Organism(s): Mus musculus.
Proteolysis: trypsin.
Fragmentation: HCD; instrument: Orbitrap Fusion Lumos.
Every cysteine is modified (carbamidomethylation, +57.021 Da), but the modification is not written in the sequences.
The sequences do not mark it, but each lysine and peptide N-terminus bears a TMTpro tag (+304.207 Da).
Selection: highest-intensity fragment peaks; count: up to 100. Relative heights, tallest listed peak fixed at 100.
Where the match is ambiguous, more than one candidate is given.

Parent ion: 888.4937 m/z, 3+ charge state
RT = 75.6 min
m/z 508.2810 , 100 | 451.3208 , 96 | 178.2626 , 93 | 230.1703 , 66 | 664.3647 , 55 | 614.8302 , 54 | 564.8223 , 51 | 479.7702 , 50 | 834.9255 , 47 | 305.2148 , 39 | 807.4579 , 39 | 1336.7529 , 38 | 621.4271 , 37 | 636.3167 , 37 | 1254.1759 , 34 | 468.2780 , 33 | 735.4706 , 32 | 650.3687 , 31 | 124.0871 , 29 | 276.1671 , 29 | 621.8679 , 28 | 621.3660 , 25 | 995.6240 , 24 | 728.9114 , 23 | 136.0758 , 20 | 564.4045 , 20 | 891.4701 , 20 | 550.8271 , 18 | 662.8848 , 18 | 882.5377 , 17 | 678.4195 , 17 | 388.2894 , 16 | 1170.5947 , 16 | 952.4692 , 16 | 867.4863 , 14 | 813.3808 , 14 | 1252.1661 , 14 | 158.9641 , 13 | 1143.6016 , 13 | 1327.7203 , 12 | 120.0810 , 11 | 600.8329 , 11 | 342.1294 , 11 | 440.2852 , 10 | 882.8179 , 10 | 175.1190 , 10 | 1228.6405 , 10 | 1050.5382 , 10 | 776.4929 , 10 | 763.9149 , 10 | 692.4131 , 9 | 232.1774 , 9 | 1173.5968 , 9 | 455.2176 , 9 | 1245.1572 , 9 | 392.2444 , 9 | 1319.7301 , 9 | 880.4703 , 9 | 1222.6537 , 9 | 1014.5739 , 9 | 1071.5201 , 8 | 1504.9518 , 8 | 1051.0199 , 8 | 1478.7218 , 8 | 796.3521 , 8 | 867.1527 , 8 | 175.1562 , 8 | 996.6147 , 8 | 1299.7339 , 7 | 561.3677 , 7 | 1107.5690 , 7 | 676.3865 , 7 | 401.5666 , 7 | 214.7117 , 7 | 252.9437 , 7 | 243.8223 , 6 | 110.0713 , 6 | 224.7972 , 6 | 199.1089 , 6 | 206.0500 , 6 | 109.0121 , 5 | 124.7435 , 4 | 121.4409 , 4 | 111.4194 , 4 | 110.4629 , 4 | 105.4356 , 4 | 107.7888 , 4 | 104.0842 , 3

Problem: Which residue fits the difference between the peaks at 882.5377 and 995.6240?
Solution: A residue mass of 113.0841, that of leucine or isoleucine (L/I), matches the observed gap of 113.0863.

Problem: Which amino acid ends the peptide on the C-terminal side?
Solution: Lysine, written K.

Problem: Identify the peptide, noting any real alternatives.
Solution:
  SEDCKVPEDLFNGLK [0.99]

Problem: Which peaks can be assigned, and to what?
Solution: 120.0810 is imm F | 305.2148 is tag ion | 342.1294 is int. PED | 392.2444 is b1 | 451.3208 is y1 | 455.2176 is int. PEDL | 564.4045 is y2 | 614.8302 is b5^2+ | 621.4271 is y3 | 636.3167 is b3 | 664.3647 is b6^2+ | 692.4131 is int. CKV | 735.4706 is y4 | 796.3521 is b4 | 834.9255 is b9^2+ | 882.5377 is y5 | 882.8179 is parent-NH3^3+ | 891.4701 is b10^2+ | 995.6240 is y6 | 1014.5739 is y12^2+ | 1050.5382 is b13^2+ | 1228.6405 is b5 | 1299.7339 is a6 | 1319.7301 is y9-NH3 | 1327.7203 is b6 | 1336.7529 is y9

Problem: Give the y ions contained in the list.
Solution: y1, y2, y3, y4, y5, y6, y9 and y12.

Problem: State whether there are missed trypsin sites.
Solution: 1 altogether: after K5.

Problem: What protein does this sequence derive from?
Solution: Tetratricopeptide repeat protein 1 (Ttc1, Q91Z38), residues 5 to 19.

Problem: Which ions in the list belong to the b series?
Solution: b1, b3, b4, b5, b6, b9, b10 and b13.